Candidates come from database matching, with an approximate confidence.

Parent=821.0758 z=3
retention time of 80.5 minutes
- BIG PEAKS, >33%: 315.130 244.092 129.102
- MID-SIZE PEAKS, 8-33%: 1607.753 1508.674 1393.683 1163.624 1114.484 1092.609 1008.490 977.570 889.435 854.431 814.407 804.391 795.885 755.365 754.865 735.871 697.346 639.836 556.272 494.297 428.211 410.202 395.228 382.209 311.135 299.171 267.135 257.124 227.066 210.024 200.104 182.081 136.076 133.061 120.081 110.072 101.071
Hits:
- DQALQQAVVDDDAN[Deamidated]NAKAVVKTF - good
PTMs: deamidation on N14; Molecular formula: C105H169N29O39; Calculated monoisotopic mass: 2460.2132 Da; Mass error: -3.1 ppm; Share of listed intensity explained: 74%; Bond coverage: 16 of 22; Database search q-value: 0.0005; Protein: CD81 antigen (CD81, P60033); Observed mass: 2460.206 Da
Fragment assignments: Imm-Q 101.071 | Imm-F 120.081 | internal-QA 200.104 | b2-NH3 227.066 | b2 244.092 | internal-QQ 257.124 | y2 267.135 | internal-QAV 299.171 | b3 315.130 | y3 395.228 | b4-H2O 410.202 | b4 428.211 | y4 494.297 | b5 556.272 | y12(2+) 639.836 | y13(2+) 697.346 | y14(2+) 754.865 | b7 755.365 | y15-NH3(2+) 795.885 | y15(2+) 804.391 | b8 854.431 | y17(2+) 889.435 | y9 977.570 | y19-H2O(2+) 1008.490 | y10 1092.609 | y11 1163.624 | y13 1393.683

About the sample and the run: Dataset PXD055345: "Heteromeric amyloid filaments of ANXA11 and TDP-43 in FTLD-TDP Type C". The sample derives from Homo sapiens. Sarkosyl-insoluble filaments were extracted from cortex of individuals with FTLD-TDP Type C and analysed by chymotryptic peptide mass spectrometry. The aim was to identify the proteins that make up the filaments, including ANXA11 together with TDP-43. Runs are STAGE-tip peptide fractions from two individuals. Sample details: material: prefrontal cortex, sarkosyl-insoluble filament extract; clinical group: FTLD-TDP type C; extract: sarkosyl-insoluble, chymotrypsin digest; fraction: 1. The protein sample was treated with chymotrypsin for digestion. Instrument: Q Exactive Plus, HCD.